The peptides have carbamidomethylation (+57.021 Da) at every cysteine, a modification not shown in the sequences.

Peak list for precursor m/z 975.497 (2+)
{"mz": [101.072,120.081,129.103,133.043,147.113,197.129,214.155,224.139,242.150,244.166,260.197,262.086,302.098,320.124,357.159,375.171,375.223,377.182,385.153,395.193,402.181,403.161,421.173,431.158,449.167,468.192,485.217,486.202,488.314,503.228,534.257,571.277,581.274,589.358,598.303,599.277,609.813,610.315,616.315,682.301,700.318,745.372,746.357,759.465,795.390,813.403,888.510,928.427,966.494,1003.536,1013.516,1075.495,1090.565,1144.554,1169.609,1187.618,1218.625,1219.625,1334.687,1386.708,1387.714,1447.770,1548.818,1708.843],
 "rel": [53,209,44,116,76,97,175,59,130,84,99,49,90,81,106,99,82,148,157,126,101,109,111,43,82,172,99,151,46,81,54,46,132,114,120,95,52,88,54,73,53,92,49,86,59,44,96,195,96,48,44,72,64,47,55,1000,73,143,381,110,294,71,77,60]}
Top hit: QLCTLFPSDEGLTIDLK (99%)
Modifications: only the fixed ones
Bonds covered: 14 of 16
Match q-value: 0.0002
Order not fixed by the main ion series: Q1-L2, G11-L12
Ions assigned:
- y1, 147.113
- y2, 260.197
- y3, 375.223
- y4, 488.314
- y5, 589.358
- y7, 759.465
- y8, 888.510
- y9, 1003.536
- y10, 1090.565
- y11, 1187.618
- y12, 1334.687
- y13, 1447.770
- y14, 1548.818
- y15, 1708.843
- b2, 242.150
- b3, 402.181
- b4, 503.228
- b5, 616.315
- y1-18, 129.103
- y11-18, 1169.609
- b2-18, 224.139
- b3-17, 385.153
- b4-18, 485.217
- b4-17, 486.202
- b5-18, 598.303
- b6-18, 745.372
- b6-17, 746.357
- a1, 101.072
- a2, 214.155
- p-18^2+, 966.494
- CT internal, 262.086
- DEG internal, 302.098
- LCT-18 internal, 357.159
- LCT internal, 375.171
- immonium F, 120.081
- immonium C(cam), 133.043

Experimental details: Proteins were subjected to digestion with trypsin. Recorded with HCD fragmentation (instrument: Q Exactive).